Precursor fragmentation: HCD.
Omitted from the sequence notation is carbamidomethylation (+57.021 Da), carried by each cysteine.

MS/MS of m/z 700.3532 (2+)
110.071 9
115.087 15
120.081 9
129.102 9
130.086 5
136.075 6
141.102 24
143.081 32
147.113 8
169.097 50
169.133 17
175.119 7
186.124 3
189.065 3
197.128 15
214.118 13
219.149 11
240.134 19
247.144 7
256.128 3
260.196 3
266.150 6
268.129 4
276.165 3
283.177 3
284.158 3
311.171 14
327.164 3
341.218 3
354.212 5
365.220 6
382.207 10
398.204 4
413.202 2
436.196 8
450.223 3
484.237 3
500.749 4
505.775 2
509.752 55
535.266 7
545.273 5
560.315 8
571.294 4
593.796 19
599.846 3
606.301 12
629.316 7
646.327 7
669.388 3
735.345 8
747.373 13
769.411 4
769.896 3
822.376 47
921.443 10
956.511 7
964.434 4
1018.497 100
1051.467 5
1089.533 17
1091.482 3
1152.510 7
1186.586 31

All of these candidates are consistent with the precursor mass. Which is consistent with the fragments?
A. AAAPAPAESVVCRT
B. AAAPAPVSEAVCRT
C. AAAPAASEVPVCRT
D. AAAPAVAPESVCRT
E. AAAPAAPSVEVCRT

Pick B, AAAPAPVSEAVCRT. The matched b and y ions number 15 for A, 18 for B, 14 for C, 14 for D and 14 for E.

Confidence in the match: near certain, 99%
Peak annotations: 276.165 [y2+ +RT], 436.196 [y3+ +C], 535.266 [y4+ +V], 606.301 [y5+ +A], 735.345 [y6+ +E], 822.376 [y7+ +S], 921.443 [y8+ +V], 1018.497 [y9+ +P], 509.752 [y9++], 1089.533 [y10+ +A], 545.273 [y10++], 1186.586 [y11+ +P], 593.796 [y11++], 629.316 [y12++ +A], 143.081 [b2+ +AA], 214.118 [b3+ +A], 311.171 [b4+ +P], 382.207 [b5+ +A], 500.749 [y9-H2O++], 560.315 [b7-H2O+], 115.087 [a2+], 186.124 [a3+], 283.177 [a4+], 354.212 [a5+], 141.102 [internal AP-CO], 169.097 [internal AP], 169.133 [internal PV-CO], 197.128 [internal PV], 240.134 [internal AAP], 266.150 [internal PAP], 284.158 [internal PVS], 365.220 [internal PAPV], 413.202 [internal PVSE], 484.237 [internal PVSEA]